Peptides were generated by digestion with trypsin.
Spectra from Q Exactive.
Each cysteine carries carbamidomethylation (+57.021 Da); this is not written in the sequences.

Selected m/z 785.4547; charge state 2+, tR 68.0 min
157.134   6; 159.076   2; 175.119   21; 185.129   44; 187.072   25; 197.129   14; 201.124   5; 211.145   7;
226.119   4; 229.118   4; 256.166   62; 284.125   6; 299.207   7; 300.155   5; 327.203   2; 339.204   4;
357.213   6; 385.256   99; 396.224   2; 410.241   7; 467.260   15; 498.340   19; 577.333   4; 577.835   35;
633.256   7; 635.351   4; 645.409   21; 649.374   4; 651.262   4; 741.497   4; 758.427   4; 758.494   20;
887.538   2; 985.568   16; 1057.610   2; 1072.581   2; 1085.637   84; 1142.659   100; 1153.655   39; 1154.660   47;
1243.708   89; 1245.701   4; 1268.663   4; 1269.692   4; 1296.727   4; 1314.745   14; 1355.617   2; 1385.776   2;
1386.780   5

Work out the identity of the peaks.
175.119 [y1], 385.256 [y3], 498.340 [y4], 645.409 [y5], 758.494 [y6], 887.538 [y7], 1085.637 [y9], 1142.659 [y10], 1243.708 [y11], 1314.745 [y12], 1385.776 [y13], 185.129 [b2], 256.166 [b3], 327.203 [b4], 1296.727 [y12-H2O], 410.241 [b5-H2O], 467.260 [b6-H2O], 157.134 [a2], 299.207 [a4], 159.076 [internal TG], 211.145 [internal IP]

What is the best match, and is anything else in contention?
LAAATGPTELFIPLR (0.99)